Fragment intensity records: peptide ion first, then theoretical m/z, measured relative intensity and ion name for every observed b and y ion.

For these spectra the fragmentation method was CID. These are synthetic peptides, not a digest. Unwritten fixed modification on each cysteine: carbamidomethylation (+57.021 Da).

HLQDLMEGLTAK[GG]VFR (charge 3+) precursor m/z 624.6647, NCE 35
* 190.108 -> 1 <b_3++>,
* 211.132 -> 3 <y_3++>,
* 247.622 -> 2 <b_4++>,
* 251.150 -> 12 <b_2>,
* 304.164 -> 6 <b_5++>,
* 322.187 -> 25 <y_2>,
* 332.200 -> 13 <y_4++>,
* 367.719 -> 14 <y_5++>,
* 369.684 -> 5 <b_6++>,
* 379.209 -> 7 <b_3>,
* 418.243 -> 26 <y_6++>,
* 421.256 -> 28 <y_3>,
* 434.205 -> 13 <b_7++>,
* 462.716 -> 19 <b_8++>,
* 474.785 -> 13 <y_7++>,
* 494.236 -> 25 <b_4>,
* 503.296 -> 15 <y_8++>,
* 519.258 -> 24 <b_9++>,
* 567.817 -> 48 <y_9++>,
* 569.782 -> 38 <b_10++>,
* 605.300 -> 100 <b_11++>,
* 607.320 -> 76 <b_5>,
* 633.337 -> 9 <y_10++>,
* 663.394 -> 49 <y_4>,
* 689.879 -> 13 <y_11++>,
* 726.369 -> 16 <b_12++>,
* 734.431 -> 65 <y_5>,
* 738.360 -> 35 <b_6>,
* 747.393 -> 16 <y_12++>,
* 775.903 -> 11 <b_13++>,
* 811.422 -> 30 <y_13++>,
* 835.478 -> 83 <y_6>,
* 849.438 -> 21 <b_14++>,
* 867.403 -> 23 <b_7>,
* 867.964 -> 14 <y_14++>,
* 924.424 -> 40 <b_8>,
* 948.562 -> 7 <y_7>,
* 1005.584 -> 16 <y_8>,
* 1037.508 -> 25 <b_9>,
* 1134.627 -> 5 <y_9>,
* 1138.556 -> 6 <b_10>,
* 1209.593 -> 5 <b_11>,
* 1265.667 -> 1 <y_10>

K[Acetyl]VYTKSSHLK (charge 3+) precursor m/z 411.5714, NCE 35
* 135.594 -> 3 <b_2++>,
* 147.113 -> 8 <y_1>,
* 199.132 -> 3 <y_3++>,
* 217.126 -> 1 <b_3++>,
* 242.648 -> 9 <y_4++>,
* 260.197 -> 8 <y_2>,
* 267.650 -> 1 <b_4++>,
* 270.181 -> 27 <b_2>,
* 286.164 -> 20 <y_5++>,
* 331.697 -> 6 <b_5++>,
* 350.211 -> 13 <y_6++>,
* 375.213 -> 8 <b_6++>,
* 397.256 -> 47 <y_3>,
* 400.735 -> 22 <y_7++>,
* 433.245 -> 13 <b_3>,
* 482.267 -> 100 <y_8++>,
* 484.288 -> 15 <y_4>,
* 487.259 -> 24 <b_8++>,
* 531.801 -> 29 <y_9++>,
* 534.292 -> 14 <b_4>,
* 543.801 -> 23 <b_9++>,
* 571.320 -> 36 <y_5>,
* 662.387 -> 5 <b_5>,
* 699.415 -> 4 <y_6>,
* 800.462 -> 2 <y_7>,
* 836.451 -> 2 <b_7>

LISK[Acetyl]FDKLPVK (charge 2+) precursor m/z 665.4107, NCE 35
* 227.175 -> 6 <b_2>,
* 246.181 -> 2 <y_2>,
* 314.207 -> 2 <b_3>,
* 343.234 -> 37 <y_3>,
* 350.224 -> 1 <y_6++>,
* 373.708 -> 1 <b_6++>,
* 423.758 -> 1 <y_7++>,
* 437.755 -> 1 <b_7++>,
* 456.318 -> 19 <y_4>,
* 484.313 -> 3 <b_4>,
* 494.297 -> 3 <b_8++>,
* 508.811 -> 9 <y_8++>,
* 542.824 -> 9 <b_9++>,
* 552.327 -> 100 <y_9++>,
* 584.413 -> 48 <y_5>,
* 592.358 -> 4 <b_10++>,
* 608.869 -> 23 <y_10++>,
* 631.381 -> 6 <b_5>,
* 699.440 -> 16 <y_6>,
* 746.408 -> 24 <b_6>,
* 846.508 -> 32 <y_7>,
* 874.503 -> 14 <b_7>,
* 987.587 -> 62 <b_8>,
* 1016.614 -> 6 <y_8>,
* 1084.640 -> 3 <b_9>,
* 1103.646 -> 48 <y_9>,
* 1183.708 -> 34 <b_10>

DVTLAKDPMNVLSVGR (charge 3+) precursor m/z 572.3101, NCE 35
* 215.103 -> 10 <b_2>,
* 232.140 -> 4 <y_2>,
* 266.166 -> 1 <y_5++>,
* 316.150 -> 9 <b_3>,
* 331.209 -> 12 <y_3>,
* 372.722 -> 14 <y_7++>,
* 418.241 -> 44 <y_4>,
* 420.727 -> 1 <b_8++>,
* 429.234 -> 7 <b_4>,
* 486.247 -> 16 <b_9++>,
* 500.271 -> 8 <b_5>,
* 531.325 -> 71 <y_5>,
* 543.268 -> 26 <b_10++>,
* 544.282 -> 8 <y_10++>,
* 592.803 -> 72 <b_11++>,
* 608.329 -> 22 <y_11++>,
* 628.366 -> 3 <b_6>,
* 630.393 -> 12 <y_6>,
* 643.848 -> 71 <y_12++>,
* 649.345 -> 38 <b_12++>,
* 692.861 -> 13 <b_13++>,
* 700.390 -> 28 <y_13++>,
* 742.395 -> 17 <b_14++>,
* 743.393 -> 14 <b_7>,
* 744.436 -> 21 <y_7>,
* 750.914 -> 100 <y_14++>,
* 770.906 -> 3 <b_15++>,
* 840.446 -> 2 <b_8>,
* 971.487 -> 14 <b_9>,
* 972.530 -> 3 <y_9>,
* 1085.530 -> 4 <b_10>,
* 1184.598 -> 2 <b_11>

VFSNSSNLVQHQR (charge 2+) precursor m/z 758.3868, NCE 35
* 247.144 -> 3 <b_2>,
* 303.178 -> 19 <y_2>,
* 334.176 -> 3 <b_3>,
* 440.236 -> 48 <y_3>,
* 448.219 -> 2 <b_4>,
* 491.265 -> 3 <y_8++>,
* 534.781 -> 8 <y_9++>,
* 535.251 -> 5 <b_5>,
* 568.295 -> 92 <y_4>,
* 591.802 -> 23 <y_10++>,
* 607.302 -> 2 <b_11++>,
* 622.283 -> 3 <b_6>,
* 635.318 -> 100 <y_11++>,
* 667.363 -> 51 <y_5>,
* 671.331 -> 3 <b_12++>,
* 708.853 -> 30 <y_12++>,
* 736.326 -> 12 <b_7>,
* 780.448 -> 17 <y_6>,
* 849.410 -> 12 <b_8>,
* 894.490 -> 22 <y_7>,
* 948.479 -> 13 <b_9>,
* 981.522 -> 35 <y_8>,
* 1068.554 -> 21 <y_9>,
* 1076.537 -> 7 <b_10>,
* 1182.597 -> 7 <y_10>,
* 1213.596 -> 20 <b_11>,
* 1269.629 -> 19 <y_11>,
* 1341.655 -> 11 <b_12>

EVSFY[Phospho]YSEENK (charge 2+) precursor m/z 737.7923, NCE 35
* 229.118 -> 2 <b_2>,
* 261.156 -> 4 <y_2>,
* 316.150 -> 1 <b_3>,
* 390.198 -> 6 <y_3>,
* 519.241 -> 12 <y_4>,
* 580.221 -> 34 <y_8++>,
* 606.273 -> 34 <y_5>,
* 623.737 -> 100 <y_9++>,
* 673.271 -> 3 <y_10++>,
* 706.248 -> 6 <b_5>,
* 769.336 -> 59 <y_6>,
* 869.312 -> 3 <b_6>,
* 956.344 -> 2 <b_7>,
* 1012.366 -> 51 <y_7>,
* 1085.386 -> 1 <b_8>,
* 1159.434 -> 10 <y_8>,
* 1214.429 -> 2 <b_9>,
* 1246.466 -> 25 <y_9>